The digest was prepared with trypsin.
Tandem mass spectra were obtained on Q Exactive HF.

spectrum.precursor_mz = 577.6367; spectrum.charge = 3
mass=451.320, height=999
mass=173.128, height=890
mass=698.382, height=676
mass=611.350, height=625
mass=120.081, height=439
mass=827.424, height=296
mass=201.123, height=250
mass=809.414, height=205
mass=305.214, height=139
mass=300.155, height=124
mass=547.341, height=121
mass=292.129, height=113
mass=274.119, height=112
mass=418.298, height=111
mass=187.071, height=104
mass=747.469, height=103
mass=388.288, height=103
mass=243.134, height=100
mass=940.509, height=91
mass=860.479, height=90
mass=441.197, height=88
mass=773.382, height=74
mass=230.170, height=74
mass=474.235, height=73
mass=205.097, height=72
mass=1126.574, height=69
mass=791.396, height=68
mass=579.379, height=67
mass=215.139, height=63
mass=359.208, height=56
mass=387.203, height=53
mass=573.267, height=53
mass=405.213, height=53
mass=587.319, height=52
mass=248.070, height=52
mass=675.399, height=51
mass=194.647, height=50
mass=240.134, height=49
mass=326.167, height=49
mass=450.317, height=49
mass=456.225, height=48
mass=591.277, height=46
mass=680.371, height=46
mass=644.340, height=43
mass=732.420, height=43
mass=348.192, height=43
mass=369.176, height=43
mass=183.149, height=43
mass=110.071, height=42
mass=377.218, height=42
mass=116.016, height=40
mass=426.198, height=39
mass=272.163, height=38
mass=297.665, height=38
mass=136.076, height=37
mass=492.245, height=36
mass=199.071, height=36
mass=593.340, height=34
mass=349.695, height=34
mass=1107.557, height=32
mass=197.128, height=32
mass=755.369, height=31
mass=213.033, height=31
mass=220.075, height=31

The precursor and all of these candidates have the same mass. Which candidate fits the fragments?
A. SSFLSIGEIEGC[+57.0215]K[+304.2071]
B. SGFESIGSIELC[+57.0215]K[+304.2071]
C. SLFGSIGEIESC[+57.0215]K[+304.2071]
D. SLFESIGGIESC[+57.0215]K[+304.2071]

The answer is SLFGSIGEIESC[+57.0215]K[+304.2071], option C. Matching b and y ions: 2 for A, 3 for B, 12 for C and 9 for D.

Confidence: 0.99
Assigned peaks: 451.320 (y1), 611.350 (y2), 698.382 (y3), 349.695 (y3^2+), 827.424 (y4), 940.509 (y5), 1126.574 (y7), 201.123 (b2), 348.192 (b3), 405.213 (b4), 492.245 (b5), 791.396 (b8), 593.340 (y2-H2O), 297.665 (y2-NH3^2+), 680.371 (y3-H2O), 809.414 (y4-H2O), 387.203 (b4-H2O), 474.235 (b5-H2O), 587.319 (b6-H2O), 644.340 (b7-H2O), 773.382 (b8-H2O), 173.128 (a2), 377.218 (a4), 187.071 (int GE), 205.097 (int FG), 215.139 (int EI-CO), 220.075 (int SC[+57.0215]-CO), 243.134 (int EI), 248.070 (int SC[+57.0215]), 274.119 (int FGS-H2O), 292.129 (int FGS), 300.155 (int IGE), 120.081 (Imm-F), 305.214 (intact tag)